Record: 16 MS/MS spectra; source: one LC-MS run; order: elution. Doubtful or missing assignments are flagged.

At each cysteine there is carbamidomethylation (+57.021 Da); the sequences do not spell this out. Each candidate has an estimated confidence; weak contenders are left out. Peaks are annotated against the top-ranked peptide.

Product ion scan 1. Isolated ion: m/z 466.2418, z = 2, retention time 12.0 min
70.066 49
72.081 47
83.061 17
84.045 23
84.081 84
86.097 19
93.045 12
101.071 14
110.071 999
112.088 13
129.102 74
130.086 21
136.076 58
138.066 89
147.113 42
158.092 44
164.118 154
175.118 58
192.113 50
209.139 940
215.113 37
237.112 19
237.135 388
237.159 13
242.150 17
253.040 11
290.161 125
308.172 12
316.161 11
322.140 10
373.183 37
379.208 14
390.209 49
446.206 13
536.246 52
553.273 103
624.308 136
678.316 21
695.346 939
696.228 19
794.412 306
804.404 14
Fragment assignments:
| m/z | ion |
|---|---|
| 72.08 | immonium V |
| 110.07 | immonium H |
| 112.09 | immonium R-NH3 |
| 136.08 | immonium Y |
| 158.09 | y1-NH3 |
| 175.12 | y1 |
| 209.14 | a2 |
| 215.11 | y2-NH3 |
| 237.14 | b2 |
| 242.15 | int VAA |
| 290.16 | b3-H2O |
| 308.17 | b3 |
| 316.16 | y3-NH3 |
| 322.14 | int YGT |
| 373.18 | y4-NH3 |
| 379.21 | b4 |
| 390.21 | y4 |
| 536.25 | y5-NH3 |
| 553.27 | y5 |
| 624.31 | y6 |
| 678.32 | y7-NH3 |
| 695.35 | y7 |
| 794.41 | y8 |
Call: HVAAYGTGR
Reliability: near certain
Close rivals: none
Mods: none; Precursor mass error: +2.0 ppm; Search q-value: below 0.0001; Taxon: Mytilus edulis; Order not shown by the fragments: G6-G8

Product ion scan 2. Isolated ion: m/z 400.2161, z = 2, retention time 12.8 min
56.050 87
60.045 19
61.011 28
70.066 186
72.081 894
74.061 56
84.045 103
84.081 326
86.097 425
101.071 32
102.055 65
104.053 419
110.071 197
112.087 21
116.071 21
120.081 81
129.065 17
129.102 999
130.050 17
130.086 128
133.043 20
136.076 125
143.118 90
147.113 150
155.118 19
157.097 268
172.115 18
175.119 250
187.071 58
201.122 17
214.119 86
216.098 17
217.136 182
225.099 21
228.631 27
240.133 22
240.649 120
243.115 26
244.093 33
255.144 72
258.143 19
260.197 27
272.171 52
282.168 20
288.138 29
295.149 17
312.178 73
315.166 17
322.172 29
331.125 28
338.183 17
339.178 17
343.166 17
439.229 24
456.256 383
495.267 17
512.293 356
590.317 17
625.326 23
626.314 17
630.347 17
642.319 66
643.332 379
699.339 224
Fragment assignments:
| m/z | ion |
|---|---|
| 60.05 | immonium S |
| 72.08 | immonium V |
| 86.10 | immonium L/I |
| 104.05 | immonium M |
| 110.07 | immonium H |
| 112.09 | immonium R-NH3 |
| 129.10 | a2 |
| 157.10 | b2 |
| 175.12 | y1 |
| 201.12 | int IS |
| 225.10 | int SH |
| 288.14 | b3 |
| 295.15 | y2-NH3 |
| 312.18 | y2 |
| 322.17 | y5++ |
| 338.18 | int ISH |
| 495.27 | y4-NH3 |
| 512.29 | y4 |
| 625.33 | y5-H2O |
| 626.31 | y5-NH3 |
| 643.33 | y5 |
Call: GVMISHR
Reliability: likely
Close rivals: none

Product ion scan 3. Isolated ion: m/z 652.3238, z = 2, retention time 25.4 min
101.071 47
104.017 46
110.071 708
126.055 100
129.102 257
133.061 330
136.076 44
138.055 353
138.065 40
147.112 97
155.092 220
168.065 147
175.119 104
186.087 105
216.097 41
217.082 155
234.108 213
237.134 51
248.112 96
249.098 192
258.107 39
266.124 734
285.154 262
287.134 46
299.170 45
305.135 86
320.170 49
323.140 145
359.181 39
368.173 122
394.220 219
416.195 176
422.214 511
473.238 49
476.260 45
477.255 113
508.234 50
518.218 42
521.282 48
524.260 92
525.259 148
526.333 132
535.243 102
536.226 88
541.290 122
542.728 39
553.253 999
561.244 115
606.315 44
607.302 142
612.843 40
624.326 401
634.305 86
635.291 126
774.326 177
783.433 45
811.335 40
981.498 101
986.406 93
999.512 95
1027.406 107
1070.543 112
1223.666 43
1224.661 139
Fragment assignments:
| m/z | ion |
|---|---|
| 101.07 | immonium Q |
| 133.06 | y1 |
| 216.10 | y2-H2O |
| 217.08 | y2-NH3 |
| 234.11 | y2 |
| 287.13 | y3-H2O |
| 526.33 | b5 |
| 783.43 | b7 |
| 981.50 | b9-H2O |
| 999.51 | b9 |
| 1070.54 | b10 |
Call: KGQLVEQESATN
Reliability: very likely
Close rivals: none
Mods: none; Precursor mass error: -6.5 ppm; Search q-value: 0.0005; Taxon: Mytilus edulis; Order not shown by the fragments: K1-V5, E6-Q7, E8-S9

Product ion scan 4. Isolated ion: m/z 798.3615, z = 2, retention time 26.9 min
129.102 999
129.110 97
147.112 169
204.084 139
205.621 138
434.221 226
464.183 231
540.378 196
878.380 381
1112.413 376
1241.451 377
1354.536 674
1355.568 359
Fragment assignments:
| m/z | ion |
|---|---|
| 129.10 | y1-H2O |
| 147.11 | y1 |
| 434.22 | y4 |
| 1112.41 | y10 |
| 1241.45 | y11 |
| 1354.54 | y12 |
Call: KLIEDCNSSDDTAK
Reliability: very likely
Close rivals: none
Mods: only the fixed ones; Precursor mass error: -3.8 ppm; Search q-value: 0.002; Order not shown by the fragments: K1-L2, D5-D10, D11-A13

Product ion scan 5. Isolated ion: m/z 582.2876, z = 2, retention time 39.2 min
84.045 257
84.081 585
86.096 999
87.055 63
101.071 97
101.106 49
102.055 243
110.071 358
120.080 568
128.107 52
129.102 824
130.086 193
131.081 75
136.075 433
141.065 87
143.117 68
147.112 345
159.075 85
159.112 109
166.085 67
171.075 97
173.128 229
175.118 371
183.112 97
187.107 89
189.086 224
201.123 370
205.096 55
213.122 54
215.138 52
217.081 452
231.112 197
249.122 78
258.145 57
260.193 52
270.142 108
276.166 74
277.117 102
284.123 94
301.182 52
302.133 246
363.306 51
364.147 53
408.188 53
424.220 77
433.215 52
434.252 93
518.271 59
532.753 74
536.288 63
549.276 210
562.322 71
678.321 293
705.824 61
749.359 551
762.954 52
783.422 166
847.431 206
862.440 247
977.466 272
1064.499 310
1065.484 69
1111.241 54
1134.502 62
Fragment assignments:
| m/z | ion |
|---|---|
| 84.05 | immonium E-H2O |
| 84.08 | immonium K-NH3 |
| 86.10 | immonium L/I |
| 101.11 | immonium K |
| 102.06 | immonium E |
| 159.11 | a2 |
| 175.12 | y1 |
| 187.11 | b2 |
| 284.12 | b3-H2O |
| 302.13 | b3 |
| 434.25 | y3 |
| 532.75 | y9++ |
| 549.28 | y4 |
| 678.32 | y5 |
| 749.36 | y6 |
| 862.44 | y7 |
| 977.47 | y8 |
| 1064.50 | y9 |
Call: VSDLAEDMKR
Reliability: near certain
Close rivals: none
Mods: none; Precursor mass error: -3.9 ppm; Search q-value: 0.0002; Taxon: Mytilus edulis; Order not shown by the fragments: M8-K9

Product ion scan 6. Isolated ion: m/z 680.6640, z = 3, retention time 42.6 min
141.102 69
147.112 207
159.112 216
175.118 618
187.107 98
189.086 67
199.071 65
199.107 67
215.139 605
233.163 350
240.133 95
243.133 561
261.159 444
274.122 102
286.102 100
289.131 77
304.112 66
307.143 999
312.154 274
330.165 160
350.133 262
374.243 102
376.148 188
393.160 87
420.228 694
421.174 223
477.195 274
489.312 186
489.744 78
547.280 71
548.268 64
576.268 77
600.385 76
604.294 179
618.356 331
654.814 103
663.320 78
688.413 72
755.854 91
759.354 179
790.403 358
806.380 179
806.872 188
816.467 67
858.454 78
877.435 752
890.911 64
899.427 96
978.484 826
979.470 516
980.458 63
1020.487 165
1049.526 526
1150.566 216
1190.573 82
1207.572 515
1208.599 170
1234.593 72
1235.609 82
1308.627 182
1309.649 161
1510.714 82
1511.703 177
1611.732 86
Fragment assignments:
| m/z | ion |
|---|---|
| 159.11 | int SV-CO |
| 175.12 | y1 |
| 187.11 | int SV |
| 189.09 | int TS |
| 215.14 | a2 |
| 243.13 | b2 |
| 286.10 | int TSD-H2O |
| 304.11 | int TSD |
| 312.15 | b3-H2O |
| 330.17 | b3 |
| 489.31 | y4 |
| 489.74 | y9++ |
| 604.29 | y12++ |
| 618.36 | y5 |
| 654.81 | y13++ |
| 755.85 | y15++ |
| 790.40 | y7 |
| 806.38 | y16++ |
| 877.44 | y8 |
| 890.91 | y18-NH3++ |
| 899.43 | y18++ |
| 978.48 | y9 |
| 1020.49 | precursor++ |
| 1049.53 | y10 |
| 1150.57 | y11 |
| 1190.57 | y12-NH3 |
| 1207.57 | y12 |
| 1308.63 | y13 |
| 1510.71 | y15 |
| 1611.73 | y16 |
Call: LESVTSDTGTATSGDESKVR
Reliability: near certain
Close rivals: none
Mods: none; Precursor mass error: +2.3 ppm; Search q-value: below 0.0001; Order not shown by the fragments: L1-E2, S6-D7, G14-D15, S17-V19

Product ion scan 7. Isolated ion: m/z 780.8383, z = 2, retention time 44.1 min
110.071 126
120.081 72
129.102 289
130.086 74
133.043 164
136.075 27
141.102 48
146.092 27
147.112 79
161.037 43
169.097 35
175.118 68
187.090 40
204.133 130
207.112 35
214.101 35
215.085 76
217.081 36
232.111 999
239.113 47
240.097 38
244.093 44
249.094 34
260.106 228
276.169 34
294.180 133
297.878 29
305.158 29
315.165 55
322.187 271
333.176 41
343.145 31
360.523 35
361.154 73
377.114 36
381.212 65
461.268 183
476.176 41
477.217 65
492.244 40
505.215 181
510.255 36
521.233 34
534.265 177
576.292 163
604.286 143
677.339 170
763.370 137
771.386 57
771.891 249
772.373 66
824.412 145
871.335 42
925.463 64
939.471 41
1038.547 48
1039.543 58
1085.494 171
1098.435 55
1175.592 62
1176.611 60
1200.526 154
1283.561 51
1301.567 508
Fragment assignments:
| m/z | ion |
|---|---|
| 120.08 | immonium F |
| 129.10 | y1-H2O |
| 130.09 | y1-NH3 |
| 133.04 | a1 |
| 147.11 | y1 |
| 204.13 | y2 |
| 217.08 | int TD |
| 232.11 | a2 |
| 260.11 | b2 |
| 315.17 | y3-H2O |
| 333.18 | y3 |
| 343.15 | b3-H2O |
| 361.15 | b3 |
| 377.11 | int TDC |
| 461.27 | y4 |
| 476.18 | b4 |
| 492.24 | int FTDK |
| 576.29 | y5 |
| 677.34 | y6 |
| 824.41 | y7 |
| 925.46 | y8 |
| 1085.49 | y9 |
| 1200.53 | y10 |
| 1283.56 | y11-H2O |
| 1301.57 | y11 |
Call: CVTDCTFTDKEGK
Reliability: near certain
Close rivals: none
Mods: only the fixed ones; Precursor mass error: +1.6 ppm; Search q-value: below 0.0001; Taxon: Mytilus edulis; Order not shown by the fragments: C1-V2
Another precursor seems to contribute: QQQHVQSTLESFK, charge 2, m/z 780.40; its peaks: y2 294.18, y3 381.21, y4 510.26, y8 939.47, y9 1038.55

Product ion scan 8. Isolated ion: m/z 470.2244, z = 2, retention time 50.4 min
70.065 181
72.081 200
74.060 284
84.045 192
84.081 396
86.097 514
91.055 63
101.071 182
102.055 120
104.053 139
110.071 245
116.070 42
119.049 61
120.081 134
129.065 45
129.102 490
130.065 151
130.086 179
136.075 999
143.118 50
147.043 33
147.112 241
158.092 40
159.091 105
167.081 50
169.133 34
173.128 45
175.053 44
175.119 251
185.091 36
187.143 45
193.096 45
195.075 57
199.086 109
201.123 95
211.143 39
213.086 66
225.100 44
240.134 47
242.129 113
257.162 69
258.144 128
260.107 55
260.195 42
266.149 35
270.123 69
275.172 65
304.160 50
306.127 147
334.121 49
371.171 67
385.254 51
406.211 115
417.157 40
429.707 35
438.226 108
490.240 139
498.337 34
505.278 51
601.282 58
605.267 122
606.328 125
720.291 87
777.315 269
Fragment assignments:
| m/z | ion |
|---|---|
| 72.08 | immonium V |
| 74.06 | immonium T |
| 84.05 | immonium Q-NH3 |
| 84.08 | immonium K-NH3 |
| 101.07 | immonium Q |
| 104.05 | immonium M |
| 129.10 | y1-H2O |
| 130.09 | y1-NH3 |
| 147.11 | y1 |
| 159.09 | immonium W |
| 257.16 | y2-H2O |
| 258.14 | y2-NH3 |
| 270.12 | b2-CH4SO |
| 275.17 | y2 |
| 306.13 | a2 |
| 334.12 | b2 |
| 371.17 | b3-CH4SO |
| 406.21 | y3 |
| 417.16 | b3-H2O |
| 438.23 | precursor-CH4SO++ |
| 505.28 | y4 |
| 601.28 | b5-CH4SO |
| 606.33 | y5 |
Call: M(+15.99)WTVMQK
Reliability: near certain
Close rivals: none
Mods: oxidation on M1; Precursor mass error: -1.2 ppm; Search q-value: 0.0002; Taxon: Mytilus edulis; Order not shown by the fragments: M1-W2

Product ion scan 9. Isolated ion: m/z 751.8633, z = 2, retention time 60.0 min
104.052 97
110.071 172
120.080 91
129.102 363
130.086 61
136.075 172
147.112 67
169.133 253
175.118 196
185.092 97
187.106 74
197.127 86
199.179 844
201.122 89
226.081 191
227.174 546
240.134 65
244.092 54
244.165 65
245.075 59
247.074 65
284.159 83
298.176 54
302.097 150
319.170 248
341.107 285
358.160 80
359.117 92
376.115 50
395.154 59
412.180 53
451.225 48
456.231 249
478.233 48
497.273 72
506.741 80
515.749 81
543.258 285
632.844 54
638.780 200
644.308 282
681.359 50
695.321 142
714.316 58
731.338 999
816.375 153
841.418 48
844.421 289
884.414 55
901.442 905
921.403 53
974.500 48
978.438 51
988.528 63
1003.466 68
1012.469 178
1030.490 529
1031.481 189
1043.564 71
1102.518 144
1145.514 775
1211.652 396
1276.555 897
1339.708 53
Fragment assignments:
| m/z | ion |
|---|---|
| 104.05 | immonium M |
| 110.07 | immonium H |
| 175.12 | y1 |
| 199.18 | a2 |
| 201.12 | int LS |
| 227.17 | b2 |
| 245.08 | int DE |
| 247.07 | int MD |
| 302.10 | int DEG |
| 319.17 | y3 |
| 376.12 | int MDE |
| 451.23 | y9++ |
| 456.23 | y4 |
| 506.74 | y10-H2O++ |
| 515.75 | y10++ |
| 543.26 | y5 |
| 638.78 | y12++ |
| 644.31 | y6 |
| 695.32 | y13++ |
| 714.32 | y7-NH3 |
| 731.34 | y7 |
| 841.42 | b8-H2O |
| 844.42 | y8 |
| 884.41 | y9-NH3 |
| 901.44 | y9 |
| 1012.47 | y10-H2O |
| 1030.49 | y10 |
| 1145.51 | y11 |
| 1276.56 | y12 |
Call: LLMDEGLSTSHGSR
Reliability: near certain
Close rivals: none
Mods: none; Precursor mass error: -5.0 ppm; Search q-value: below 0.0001; Taxon: Mytilus edulis; Order not shown by the fragments: G12-S13

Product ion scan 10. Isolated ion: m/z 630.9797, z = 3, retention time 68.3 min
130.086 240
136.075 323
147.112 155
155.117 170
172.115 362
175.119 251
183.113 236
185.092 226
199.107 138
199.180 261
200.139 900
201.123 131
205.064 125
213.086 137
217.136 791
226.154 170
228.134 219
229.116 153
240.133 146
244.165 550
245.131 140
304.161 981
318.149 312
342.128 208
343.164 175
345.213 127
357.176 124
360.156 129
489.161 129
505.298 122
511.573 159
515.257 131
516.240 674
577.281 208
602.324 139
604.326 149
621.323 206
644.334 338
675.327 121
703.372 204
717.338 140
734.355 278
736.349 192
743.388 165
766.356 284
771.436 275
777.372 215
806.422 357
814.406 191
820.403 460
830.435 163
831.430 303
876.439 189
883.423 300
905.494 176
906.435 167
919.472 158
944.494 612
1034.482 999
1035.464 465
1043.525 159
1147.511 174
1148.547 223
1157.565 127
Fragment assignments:
| m/z | ion |
|---|---|
| 130.09 | y1-NH3 |
| 136.08 | immonium Y |
| 147.11 | y1 |
| 185.09 | b2-H2O |
| 226.15 | y2-H2O |
| 229.12 | y4-NH3++ |
| 244.17 | y2 |
| 345.21 | y3 |
| 621.32 | y5 |
| 717.34 | b7 |
| 736.35 | y6 |
| 883.42 | y7 |
Call: TTEKDAAYKFDFETPK
Reliability: very likely
Close rivals: none
Mods: none; Precursor mass error: +6.6 ppm; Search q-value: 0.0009; Taxon: Mytilus edulis; Order not shown by the fragments: T1-A7, Y8-K9, F12-E13
Another precursor seems to contribute: MLDPEDM(+15.99)VNSVKPDER, charge 3, m/z 630.96; its peaks: y1 175.12, b2 245.13, y2 304.16, b3 360.16, y4 516.24, y5 644.33, y7 830.44

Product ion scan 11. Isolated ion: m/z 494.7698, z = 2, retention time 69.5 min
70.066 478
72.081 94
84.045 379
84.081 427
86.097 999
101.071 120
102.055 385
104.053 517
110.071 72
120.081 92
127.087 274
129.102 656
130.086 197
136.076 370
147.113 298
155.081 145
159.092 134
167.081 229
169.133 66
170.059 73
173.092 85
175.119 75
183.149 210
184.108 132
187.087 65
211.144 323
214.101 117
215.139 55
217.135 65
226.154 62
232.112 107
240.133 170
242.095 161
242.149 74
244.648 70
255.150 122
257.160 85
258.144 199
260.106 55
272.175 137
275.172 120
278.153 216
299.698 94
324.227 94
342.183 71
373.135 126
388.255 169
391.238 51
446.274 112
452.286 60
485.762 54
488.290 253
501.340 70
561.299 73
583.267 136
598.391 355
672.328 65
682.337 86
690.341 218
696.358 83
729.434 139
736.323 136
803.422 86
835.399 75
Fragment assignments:
| m/z | ion |
|---|---|
| 70.07 | immonium P |
| 84.05 | immonium Q-NH3 |
| 84.08 | immonium K-NH3 |
| 86.10 | immonium L/I |
| 101.07 | a1 |
| 104.05 | immonium M |
| 129.10 | y1-H2O |
| 130.09 | y1-NH3 |
| 147.11 | y1 |
| 232.11 | a2 |
| 242.10 | b2-H2O |
| 257.16 | y2-H2O |
| 258.14 | y2-NH3 |
| 260.11 | b2 |
| 275.17 | y2 |
| 299.70 | y5++ |
| 324.23 | int PLL |
| 342.18 | int MPL |
| 373.14 | b3-H2O |
| 388.26 | y3 |
| 452.29 | int PLLQ |
| 485.76 | precursor-H2O++ |
| 501.34 | y4 |
| 583.27 | b5-H2O |
| 598.39 | y5 |
| 696.36 | b6-H2O |
| 729.43 | y6 |
Call: QMMPLLQK
Reliability: near certain
Close rivals: none
Mods: none; Precursor mass error: +0.5 ppm; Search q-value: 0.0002; Taxon: Mytilus edulis; Order not shown by the fragments: Q1-M2

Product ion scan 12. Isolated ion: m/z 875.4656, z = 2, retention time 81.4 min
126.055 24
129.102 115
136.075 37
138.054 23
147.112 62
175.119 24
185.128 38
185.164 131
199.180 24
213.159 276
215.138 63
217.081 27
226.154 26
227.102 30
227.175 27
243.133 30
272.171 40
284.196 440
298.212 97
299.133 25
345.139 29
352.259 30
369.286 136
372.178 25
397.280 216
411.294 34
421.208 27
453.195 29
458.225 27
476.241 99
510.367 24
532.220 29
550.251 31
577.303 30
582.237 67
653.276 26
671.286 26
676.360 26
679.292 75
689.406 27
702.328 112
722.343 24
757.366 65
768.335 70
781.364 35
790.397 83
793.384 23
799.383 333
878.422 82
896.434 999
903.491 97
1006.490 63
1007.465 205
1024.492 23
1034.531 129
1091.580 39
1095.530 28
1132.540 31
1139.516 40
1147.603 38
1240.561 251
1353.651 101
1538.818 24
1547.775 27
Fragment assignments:
| m/z | ion |
|---|---|
| 129.10 | y1-H2O |
| 147.11 | y1 |
| 185.13 | int AL |
| 185.16 | a2 |
| 199.18 | int LI-CO |
| 213.16 | b2 |
| 215.14 | int IT |
| 217.08 | int TD |
| 227.10 | int PE |
| 227.18 | int LI |
| 284.20 | b3 |
| 298.21 | int ALI |
| 345.14 | int TDQ |
| 369.29 | a4 |
| 397.28 | b4 |
| 421.21 | int PPPE |
| 453.20 | int PPEE |
| 458.23 | y4-H2O |
| 510.37 | b5 |
| 550.25 | int PPPEE |
| 582.24 | int PPEEE |
| 653.28 | int PPEEEA |
| 679.29 | int PPPEEE |
| 702.33 | y6 |
| 781.36 | y7-H2O |
| 799.38 | y7 |
| 878.42 | y8-H2O |
| 896.43 | y8 |
| 1006.49 | y9-H2O |
| 1007.47 | y9-NH3 |
| 1024.49 | y9 |
| 1139.52 | y10 |
| 1240.56 | y11 |
| 1353.65 | y12 |
Call: LVALITDQPPPEEEAK
Reliability: near certain
Close rivals: none
Mods: none; Precursor mass error: -1.7 ppm; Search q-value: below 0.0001; Taxon: Mytilus edulis; Order not shown by the fragments: L1-V2, P11-A15

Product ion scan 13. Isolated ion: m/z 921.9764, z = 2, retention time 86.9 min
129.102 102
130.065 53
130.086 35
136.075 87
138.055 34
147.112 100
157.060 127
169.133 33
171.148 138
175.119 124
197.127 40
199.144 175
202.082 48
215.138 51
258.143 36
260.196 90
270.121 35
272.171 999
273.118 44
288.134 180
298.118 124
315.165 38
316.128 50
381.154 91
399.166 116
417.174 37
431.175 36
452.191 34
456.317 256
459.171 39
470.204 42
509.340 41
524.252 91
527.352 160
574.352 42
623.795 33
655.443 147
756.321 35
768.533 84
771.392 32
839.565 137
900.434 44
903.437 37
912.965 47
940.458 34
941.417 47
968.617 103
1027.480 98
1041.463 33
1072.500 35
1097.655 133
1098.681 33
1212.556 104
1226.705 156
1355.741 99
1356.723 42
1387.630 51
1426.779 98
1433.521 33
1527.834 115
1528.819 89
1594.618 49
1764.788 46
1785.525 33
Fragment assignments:
| m/z | ion |
|---|---|
| 129.10 | y1-H2O |
| 130.09 | y1-NH3 |
| 147.11 | y1 |
| 169.13 | int PV-CO |
| 197.13 | int PV |
| 260.20 | y2 |
| 288.13 | a2 |
| 298.12 | b2-H2O |
| 316.13 | b2 |
| 399.17 | b3-H2O |
| 417.17 | b3 |
| 431.18 | int TAEE |
| 456.32 | y4 |
| 459.17 | int AEEE |
| 470.20 | b4-H2O |
| 527.35 | y5 |
| 655.44 | y6 |
| 768.53 | y7 |
| 839.57 | y8 |
| 912.97 | precursor-H2O++ |
| 968.62 | y9 |
| 1097.66 | y10 |
| 1226.71 | y11 |
| 1355.74 | y12 |
| 1387.63 | b12 |
| 1426.78 | y13 |
| 1527.83 | y14 |
Call: EWTAEEEEALKAPVIK
Reliability: near certain
Close rivals: none
Mods: none; Precursor mass error: -1.5 ppm; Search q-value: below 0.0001; Order not shown by the fragments: E1-W2, P13-V14

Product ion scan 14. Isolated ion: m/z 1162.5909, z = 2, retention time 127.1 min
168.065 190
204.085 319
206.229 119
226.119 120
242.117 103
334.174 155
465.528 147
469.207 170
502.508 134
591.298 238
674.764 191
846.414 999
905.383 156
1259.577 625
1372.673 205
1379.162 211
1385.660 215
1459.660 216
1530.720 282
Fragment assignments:
| m/z | ion |
|---|---|
| 334.17 | b3 |
| 591.30 | y5 |
| 846.41 | y8 |
| 1259.58 | y13 |
| 1372.67 | y14 |
| 1530.72 | y16 |
Call: YVAAYLLASLGGNANPSASDLEK
Reliability: very likely
Close rivals: none
Mods: none; Precursor mass error: -1.0 ppm; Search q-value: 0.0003; Taxon: Mytilus edulis; Order not shown by the fragments: Y1-A3, A4-L7, A8-S9, G11-N15, P16-A18, S19-K23

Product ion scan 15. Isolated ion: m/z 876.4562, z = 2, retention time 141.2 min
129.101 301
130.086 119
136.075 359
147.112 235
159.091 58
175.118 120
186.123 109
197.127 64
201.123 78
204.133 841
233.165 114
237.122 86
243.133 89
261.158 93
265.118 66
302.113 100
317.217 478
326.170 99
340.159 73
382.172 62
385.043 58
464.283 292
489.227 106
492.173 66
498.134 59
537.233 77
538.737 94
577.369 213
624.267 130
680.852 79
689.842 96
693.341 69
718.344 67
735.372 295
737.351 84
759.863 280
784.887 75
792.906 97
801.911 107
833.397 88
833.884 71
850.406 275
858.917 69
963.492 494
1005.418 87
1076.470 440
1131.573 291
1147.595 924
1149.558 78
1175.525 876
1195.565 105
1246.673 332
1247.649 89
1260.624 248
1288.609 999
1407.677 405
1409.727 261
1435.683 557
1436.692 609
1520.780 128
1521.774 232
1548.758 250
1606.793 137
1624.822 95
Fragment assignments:
| m/z | ion |
|---|---|
| 129.10 | y1-H2O |
| 130.09 | y1-NH3 |
| 147.11 | y1 |
| 186.12 | y2-H2O |
| 204.13 | y2 |
| 233.17 | int FI-CO |
| 261.16 | int FI |
| 317.22 | y3 |
| 464.28 | y4 |
| 492.17 | b4 |
| 538.74 | b9++ |
| 577.37 | y5 |
| 718.34 | b12++ |
| 1005.42 | b8 |
| 1076.47 | b9 |
| 1175.53 | b10 |
| 1260.62 | a11 |
| 1288.61 | b11 |
| 1407.68 | a12 |
| 1435.68 | b12 |
| 1436.69 | b12 iso1 |
| 1548.76 | b13 |
Call: DNDFIRDEAVLFLGK
Reliability: near certain
Close rivals: none
Mods: none; Precursor mass error: +5.0 ppm; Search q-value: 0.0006; Taxon: Mytilus edulis; Order not shown by the fragments: D1-F4, I5-E8

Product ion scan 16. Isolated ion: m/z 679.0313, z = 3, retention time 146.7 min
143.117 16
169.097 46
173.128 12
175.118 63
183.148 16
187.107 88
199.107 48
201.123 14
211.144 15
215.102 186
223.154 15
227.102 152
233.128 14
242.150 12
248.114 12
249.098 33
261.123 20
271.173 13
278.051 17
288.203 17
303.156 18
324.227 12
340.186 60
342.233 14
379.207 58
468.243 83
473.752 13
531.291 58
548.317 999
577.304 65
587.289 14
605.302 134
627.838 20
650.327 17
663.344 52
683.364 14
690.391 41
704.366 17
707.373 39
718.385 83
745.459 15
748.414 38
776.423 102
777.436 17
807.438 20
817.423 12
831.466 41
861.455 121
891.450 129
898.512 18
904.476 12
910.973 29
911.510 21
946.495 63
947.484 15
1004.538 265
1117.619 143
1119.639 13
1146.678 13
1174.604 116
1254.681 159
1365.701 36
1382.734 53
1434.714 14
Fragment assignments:
| m/z | ion |
|---|---|
| 175.12 | y1 |
| 187.11 | a2 |
| 199.11 | int PE-CO |
| 215.10 | b2 |
| 227.10 | int PE |
| 233.13 | int PY-CO |
| 242.15 | int IQ |
| 261.12 | int PY |
| 271.17 | y2-NH3 |
| 288.20 | y2 |
| 340.19 | int PEI |
| 379.21 | int IQH |
| 468.24 | int PEIQ |
| 531.29 | y4-NH3 |
| 548.32 | y4 |
| 605.30 | int PEIQH |
| 627.84 | y10++ |
| 663.34 | y5 |
| 683.36 | y11-NH3++ |
| 718.39 | int PEIQHL |
| 748.41 | y12++ |
| 776.42 | y6 |
| 861.46 | y14++ |
| 891.45 | y7 |
| 1004.54 | y8 |
| 1117.62 | y9 |
| 1254.68 | y10 |
| 1365.70 | y11-NH3 |
| 1382.73 | y11 |
Call: VDVPEIQHLLDLDPYLR
Reliability: near certain
Close rivals: none
Mods: none; Precursor mass error: -3.2 ppm; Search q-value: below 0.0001; Taxon: Mytilus edulis; Order not shown by the fragments: V1-D2, P4-E5, P14-Y15

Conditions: Organism: Mytilus edulis. The sample: material: digestive gland mitochondria; extract: phosphoprotein enrichment; treatment: hypoxia-reoxygenation (10 min anoxia, 15 min reoxygenation). The protein sample was treated with trypsin for digestion. MS/MS acquired on Q Exactive.